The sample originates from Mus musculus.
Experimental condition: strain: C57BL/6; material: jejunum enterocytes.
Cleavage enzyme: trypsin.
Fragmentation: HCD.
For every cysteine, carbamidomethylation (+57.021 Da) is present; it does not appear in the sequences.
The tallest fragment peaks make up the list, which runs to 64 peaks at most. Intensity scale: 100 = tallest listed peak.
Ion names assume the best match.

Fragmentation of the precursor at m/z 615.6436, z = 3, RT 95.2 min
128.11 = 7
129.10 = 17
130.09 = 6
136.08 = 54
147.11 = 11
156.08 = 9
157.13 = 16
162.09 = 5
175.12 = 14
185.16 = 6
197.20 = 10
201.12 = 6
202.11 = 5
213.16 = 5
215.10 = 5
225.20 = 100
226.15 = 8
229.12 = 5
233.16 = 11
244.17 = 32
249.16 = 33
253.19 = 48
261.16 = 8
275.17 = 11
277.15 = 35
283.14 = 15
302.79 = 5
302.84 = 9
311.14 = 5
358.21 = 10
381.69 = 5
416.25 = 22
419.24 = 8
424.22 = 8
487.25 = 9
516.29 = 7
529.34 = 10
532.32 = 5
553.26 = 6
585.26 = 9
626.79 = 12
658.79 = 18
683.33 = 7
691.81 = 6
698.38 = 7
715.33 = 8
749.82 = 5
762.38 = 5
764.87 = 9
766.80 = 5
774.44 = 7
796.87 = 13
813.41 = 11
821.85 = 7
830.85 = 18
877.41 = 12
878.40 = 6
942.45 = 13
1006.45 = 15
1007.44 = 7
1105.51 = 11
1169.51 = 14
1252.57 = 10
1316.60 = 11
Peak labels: 147.11 is y1+, 244.17 is y2+, 358.21 is y3+, 487.25 is y4+, 762.38 is y6+, 381.69 is y6++, 877.41 is y7+, 1006.45 is y8+, 1169.51 is y9+, 585.26 is y9++, 1316.60 is y10+, 658.79 is y10++, 715.33 is y11++, 796.87 is y12++, 253.19 is b2+, 416.25 is b3+, 529.34 is b4+, 129.10 is y1-H2O+, 130.09 is y1-NH3+, 226.15 is y2-H2O+, 698.38 is y6-CH4SO+, 813.41 is y7-CH4SO+, 942.45 is y8-CH4SO+, 1105.51 is y9-CH4SO+, 553.26 is y9-CH4SO++, 683.33 is y11-CH4SO++, 764.87 is y12-CH4SO++, 225.20 is a2+, 233.16 is internal LF-CO, 249.16 is internal LY-CO, 261.16 is internal LF, 277.15 is internal LY, 283.14 is internal FY-CO, 311.14 is internal FY, 424.22 is internal YLF, 136.08 is imm(Y)
Peptide: [+26.0157]-ILYLFYEDM[+15.9949]KENPK [likely, 80%]; or another sequence or form [long shot, 20%]